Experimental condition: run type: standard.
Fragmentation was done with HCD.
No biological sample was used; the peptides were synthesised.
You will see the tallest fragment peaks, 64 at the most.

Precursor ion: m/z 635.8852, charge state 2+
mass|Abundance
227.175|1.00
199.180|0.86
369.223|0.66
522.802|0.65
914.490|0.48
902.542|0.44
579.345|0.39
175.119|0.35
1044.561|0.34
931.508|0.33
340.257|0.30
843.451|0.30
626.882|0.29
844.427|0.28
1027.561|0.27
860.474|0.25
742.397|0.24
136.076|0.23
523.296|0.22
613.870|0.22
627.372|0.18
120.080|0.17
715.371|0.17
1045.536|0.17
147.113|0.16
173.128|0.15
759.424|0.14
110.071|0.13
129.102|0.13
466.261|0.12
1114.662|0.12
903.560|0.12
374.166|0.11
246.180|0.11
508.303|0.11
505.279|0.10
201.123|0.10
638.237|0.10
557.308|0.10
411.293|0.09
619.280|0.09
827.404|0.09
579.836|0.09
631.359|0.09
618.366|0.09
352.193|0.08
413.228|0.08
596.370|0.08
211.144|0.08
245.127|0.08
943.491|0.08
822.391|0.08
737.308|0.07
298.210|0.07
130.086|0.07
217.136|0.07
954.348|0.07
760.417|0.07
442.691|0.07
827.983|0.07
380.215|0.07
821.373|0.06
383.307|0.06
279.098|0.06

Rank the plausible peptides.
1. LLLATYARPPR - 0.99

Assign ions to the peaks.
175.119 = y1, 369.223 = y3, 596.370 = y5, 759.424 = y6, 380.215 = y6^2, 860.474 = y7, 931.508 = y8, 466.261 = y8^2, 522.802 = y9^2, 579.345 = y10^2, 227.175 = b2, 340.257 = b3, 411.293 = b4, 902.542 = b8, 352.193 = y3-NH3, 508.303 = y4-NH3, 742.397 = y6-NH3, 843.451 = y7-NH3, 914.490 = y8-NH3, 1027.561 = y9-NH3, 199.180 = a2, 626.882 = prec-H2O^2, 627.372 = prec-NH3^2, 298.210 = int. LLA, 136.076 = immonium Y